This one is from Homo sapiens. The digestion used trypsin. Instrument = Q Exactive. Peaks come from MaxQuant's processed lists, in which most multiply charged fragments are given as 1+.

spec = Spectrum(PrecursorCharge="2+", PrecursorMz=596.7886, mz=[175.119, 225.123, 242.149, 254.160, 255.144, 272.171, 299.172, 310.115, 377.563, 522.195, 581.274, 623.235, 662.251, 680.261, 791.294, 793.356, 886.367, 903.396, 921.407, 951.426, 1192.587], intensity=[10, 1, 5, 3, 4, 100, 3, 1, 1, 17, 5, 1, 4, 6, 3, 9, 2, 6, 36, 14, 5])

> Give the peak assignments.
175.119 y1+, 225.123 b2-NH3+, 242.149 b2+, 254.160 y2-H2O+, 255.144 y2-NH3+, 272.171 y2+, 299.172 b3+, 310.115 internal DHG, 522.195 internal PDHGD, 581.274 y5+, 793.356 y7+, 903.396 b9-H2O+, 921.407 b9+, 951.426 y9+

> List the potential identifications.
LQGTPDHGDPR
ID confidence: secure, 99%

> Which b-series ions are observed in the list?
b2, b3 and b9.